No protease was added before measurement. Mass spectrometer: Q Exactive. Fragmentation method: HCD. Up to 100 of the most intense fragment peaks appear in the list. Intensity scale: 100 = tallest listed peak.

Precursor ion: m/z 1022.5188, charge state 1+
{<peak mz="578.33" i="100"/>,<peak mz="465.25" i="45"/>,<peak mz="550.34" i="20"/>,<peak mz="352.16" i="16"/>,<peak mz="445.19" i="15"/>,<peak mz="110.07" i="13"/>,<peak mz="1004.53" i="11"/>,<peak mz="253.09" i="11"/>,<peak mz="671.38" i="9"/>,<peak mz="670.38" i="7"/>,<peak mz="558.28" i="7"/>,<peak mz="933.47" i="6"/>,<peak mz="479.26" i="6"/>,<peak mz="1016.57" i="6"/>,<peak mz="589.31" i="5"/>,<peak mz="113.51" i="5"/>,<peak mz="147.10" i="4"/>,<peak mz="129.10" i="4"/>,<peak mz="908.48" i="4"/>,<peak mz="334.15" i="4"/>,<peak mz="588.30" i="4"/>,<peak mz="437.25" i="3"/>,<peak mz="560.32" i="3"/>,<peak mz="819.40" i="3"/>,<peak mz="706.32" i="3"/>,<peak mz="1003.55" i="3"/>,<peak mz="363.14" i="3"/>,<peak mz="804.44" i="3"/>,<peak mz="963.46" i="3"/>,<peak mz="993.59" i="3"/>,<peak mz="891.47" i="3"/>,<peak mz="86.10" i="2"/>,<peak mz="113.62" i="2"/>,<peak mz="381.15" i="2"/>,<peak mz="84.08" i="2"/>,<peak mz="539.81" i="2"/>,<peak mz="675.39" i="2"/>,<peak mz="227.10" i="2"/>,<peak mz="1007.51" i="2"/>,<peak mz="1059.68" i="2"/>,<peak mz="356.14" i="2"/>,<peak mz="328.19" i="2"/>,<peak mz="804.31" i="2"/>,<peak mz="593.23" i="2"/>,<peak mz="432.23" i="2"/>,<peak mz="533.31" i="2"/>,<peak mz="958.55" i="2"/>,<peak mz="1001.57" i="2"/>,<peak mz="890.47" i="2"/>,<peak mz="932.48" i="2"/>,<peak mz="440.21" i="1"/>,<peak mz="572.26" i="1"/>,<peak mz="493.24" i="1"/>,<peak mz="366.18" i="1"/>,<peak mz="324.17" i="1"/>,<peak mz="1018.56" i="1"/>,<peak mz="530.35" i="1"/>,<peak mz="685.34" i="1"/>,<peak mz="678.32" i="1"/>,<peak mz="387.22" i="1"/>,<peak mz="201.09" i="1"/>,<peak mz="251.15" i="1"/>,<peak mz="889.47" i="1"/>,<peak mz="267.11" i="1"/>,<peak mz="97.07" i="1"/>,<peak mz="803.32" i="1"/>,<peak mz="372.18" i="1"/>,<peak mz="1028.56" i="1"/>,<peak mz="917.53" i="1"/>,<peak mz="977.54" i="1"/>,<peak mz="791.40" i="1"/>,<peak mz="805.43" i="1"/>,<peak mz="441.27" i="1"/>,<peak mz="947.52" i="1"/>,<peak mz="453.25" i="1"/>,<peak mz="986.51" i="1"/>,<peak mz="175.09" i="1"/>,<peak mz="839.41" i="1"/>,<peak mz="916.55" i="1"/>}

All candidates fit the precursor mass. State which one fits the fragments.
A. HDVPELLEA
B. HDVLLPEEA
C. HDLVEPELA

Which one? B, HDVLLPEEA. Ion types: b and y; matched: 3 for A, 7 for B and 5 for C.

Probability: 0.99
Fragment assignments: b5 (578.33), b4 (465.25), a5 (550.34), b3 (352.16), y4 (445.19), imm(H) (110.07), b2 (253.09), y5 (558.28), b8 (933.47), a4 (437.25), b5-H2O (560.32), imm(L/I) (86.10), int. PE (227.10), int. PEE (356.14), int. DVL (328.19), a3 (324.17), y2-H2O (201.09), int. DVLL (441.27)